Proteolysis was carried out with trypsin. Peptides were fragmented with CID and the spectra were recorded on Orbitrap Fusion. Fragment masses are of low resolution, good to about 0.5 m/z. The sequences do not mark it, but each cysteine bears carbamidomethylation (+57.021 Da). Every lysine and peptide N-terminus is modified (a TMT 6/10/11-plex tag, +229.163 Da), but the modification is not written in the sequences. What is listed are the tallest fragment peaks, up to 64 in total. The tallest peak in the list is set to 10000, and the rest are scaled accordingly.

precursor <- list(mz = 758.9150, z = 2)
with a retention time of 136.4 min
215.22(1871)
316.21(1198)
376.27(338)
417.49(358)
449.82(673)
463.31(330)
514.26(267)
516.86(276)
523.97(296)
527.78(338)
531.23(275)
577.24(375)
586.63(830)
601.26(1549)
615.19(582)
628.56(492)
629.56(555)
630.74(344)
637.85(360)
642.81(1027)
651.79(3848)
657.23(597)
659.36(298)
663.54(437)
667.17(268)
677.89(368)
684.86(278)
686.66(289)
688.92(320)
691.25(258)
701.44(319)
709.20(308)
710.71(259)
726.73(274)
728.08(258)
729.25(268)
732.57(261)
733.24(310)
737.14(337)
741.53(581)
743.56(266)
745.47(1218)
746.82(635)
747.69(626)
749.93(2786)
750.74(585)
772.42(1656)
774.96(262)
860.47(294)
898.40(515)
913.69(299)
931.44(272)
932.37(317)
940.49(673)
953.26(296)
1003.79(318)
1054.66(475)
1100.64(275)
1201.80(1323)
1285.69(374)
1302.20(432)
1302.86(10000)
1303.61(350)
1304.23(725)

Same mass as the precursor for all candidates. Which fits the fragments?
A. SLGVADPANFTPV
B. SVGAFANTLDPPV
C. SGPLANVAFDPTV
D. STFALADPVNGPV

(A)
The number of matched b and y ions is 14 for A, 3 for B, 2 for C and 3 for D.

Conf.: 0.99
What each peak is: 215.22: y2, 316.21: y3, 463.31: y4, 577.24: y5, 586.63: b4, 629.56: a5, 745.47: y7, 749.93: prec-H2O²⁺, 772.42: b6, 860.47: y8, 931.44: y9, 940.49: b8, 1054.66: b9, 1201.80: b10, 1285.69: b11-NH3, 1302.86: b11